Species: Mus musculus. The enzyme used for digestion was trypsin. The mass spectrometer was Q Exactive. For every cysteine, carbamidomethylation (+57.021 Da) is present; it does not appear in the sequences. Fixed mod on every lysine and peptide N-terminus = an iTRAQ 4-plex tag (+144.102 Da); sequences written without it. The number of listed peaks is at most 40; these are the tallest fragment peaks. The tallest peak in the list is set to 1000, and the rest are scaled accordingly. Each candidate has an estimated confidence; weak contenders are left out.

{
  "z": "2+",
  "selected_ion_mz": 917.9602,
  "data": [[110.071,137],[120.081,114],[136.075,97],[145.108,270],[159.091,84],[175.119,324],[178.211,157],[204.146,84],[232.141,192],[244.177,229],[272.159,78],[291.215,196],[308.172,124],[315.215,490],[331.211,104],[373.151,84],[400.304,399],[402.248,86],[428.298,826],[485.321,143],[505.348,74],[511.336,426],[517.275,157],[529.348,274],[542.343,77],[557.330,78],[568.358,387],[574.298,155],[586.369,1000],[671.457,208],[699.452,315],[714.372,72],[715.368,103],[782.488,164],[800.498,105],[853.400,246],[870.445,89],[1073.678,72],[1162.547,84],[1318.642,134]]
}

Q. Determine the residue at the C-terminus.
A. The residue is arginine (R).

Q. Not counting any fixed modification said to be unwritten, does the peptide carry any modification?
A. No reportable modification.

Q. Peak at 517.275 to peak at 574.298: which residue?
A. The distance between the peaks is 57.023, which fits the residue mass of glycine (G), 57.021.

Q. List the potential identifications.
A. SVADGVYETSFFVNR
Posterior probability: 99%

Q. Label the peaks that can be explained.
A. 120.081 = F immonium; 136.075 = Y immonium; 145.108 = intact tag; 175.119 = y(1); 204.146 = a(1); 232.141 = b(1); 331.211 = b(2); 402.248 = b(3); 517.275 = b(4); 574.298 = b(5); 870.445 = y(7); 1162.547 = y(9); 1318.642 = y(11)

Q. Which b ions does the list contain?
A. b1, b2, b3, b4 and b5.